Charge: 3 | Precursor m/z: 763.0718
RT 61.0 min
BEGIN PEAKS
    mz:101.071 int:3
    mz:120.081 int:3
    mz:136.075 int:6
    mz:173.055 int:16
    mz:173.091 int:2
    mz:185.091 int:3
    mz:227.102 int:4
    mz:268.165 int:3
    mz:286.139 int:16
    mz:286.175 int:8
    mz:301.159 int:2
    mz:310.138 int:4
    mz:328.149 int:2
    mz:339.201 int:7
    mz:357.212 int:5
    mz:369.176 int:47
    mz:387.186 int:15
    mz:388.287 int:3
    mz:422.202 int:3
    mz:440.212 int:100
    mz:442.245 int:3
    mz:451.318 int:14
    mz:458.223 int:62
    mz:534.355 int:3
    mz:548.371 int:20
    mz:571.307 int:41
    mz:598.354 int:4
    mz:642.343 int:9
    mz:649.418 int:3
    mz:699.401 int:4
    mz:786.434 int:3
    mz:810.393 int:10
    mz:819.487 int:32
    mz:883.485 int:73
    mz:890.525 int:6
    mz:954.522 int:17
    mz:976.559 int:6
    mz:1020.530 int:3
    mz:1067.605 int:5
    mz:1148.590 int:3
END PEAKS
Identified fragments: y1 = 451.318, y2 = 548.371, y3 = 649.418, y6 = 976.559, b4 = 810.393, b6 = 1020.530, b7 = 1148.590, imm(Q) = 101.071, imm(F) = 120.081, imm(Y) = 136.075
Ranking:
#1 [TMTpro]-ENFDPLQYPETTPK[TMTpro], probability 90%
Modifications: a TMTpro tag on the N-terminus and a TMTpro tag on K14
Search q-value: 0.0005
From protein: Inositol 1,4,5-triphosphate receptor associated 1 (IRAG1, Q9Y6F6)
Protein's organism: Homo sapiens
Order not fixed by the main ion series: E1-D4, P5-L6, P9-T11

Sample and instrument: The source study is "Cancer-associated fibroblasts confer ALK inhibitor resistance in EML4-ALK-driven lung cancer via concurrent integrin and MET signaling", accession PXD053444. Sample source (organism): Homo sapiens. Sample details: run type: fraction series; extract: whole proteome (no phospho-enrichment); tmt channels: vehicle (DMSO) or ALK inhibitor (AL1), monoculture or coculture with fibroblasts, 4 replicates each; fraction: 11. The protease here was trypsin. Instrument: Q Exactive (fragmentation by HCD).